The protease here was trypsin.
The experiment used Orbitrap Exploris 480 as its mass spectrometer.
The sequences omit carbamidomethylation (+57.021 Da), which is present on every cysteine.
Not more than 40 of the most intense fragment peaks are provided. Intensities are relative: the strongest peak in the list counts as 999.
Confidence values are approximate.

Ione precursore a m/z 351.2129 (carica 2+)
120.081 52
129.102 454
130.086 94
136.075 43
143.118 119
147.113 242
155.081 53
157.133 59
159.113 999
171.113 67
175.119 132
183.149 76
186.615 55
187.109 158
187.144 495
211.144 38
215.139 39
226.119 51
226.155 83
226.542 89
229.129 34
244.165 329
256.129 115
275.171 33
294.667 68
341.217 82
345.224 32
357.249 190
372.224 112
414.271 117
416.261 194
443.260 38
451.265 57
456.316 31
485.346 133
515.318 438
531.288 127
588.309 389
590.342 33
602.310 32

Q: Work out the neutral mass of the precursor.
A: Using (m/z − 1.00728) × 2, the mass is 700.411 Da.

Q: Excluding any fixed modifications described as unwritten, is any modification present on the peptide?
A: No.

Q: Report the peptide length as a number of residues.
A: It contains 7 residues.

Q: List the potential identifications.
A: SVTGPLK
Est. probability: 0.95

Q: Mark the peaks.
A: 159.113 = a2; 129.102 = y1-H2O; 515.318 = y5; 147.113 = y1; 357.249 = y3; 187.109 = b2; 414.271 = y4; 256.129 = internal-TGP; 130.086 = y1-NH3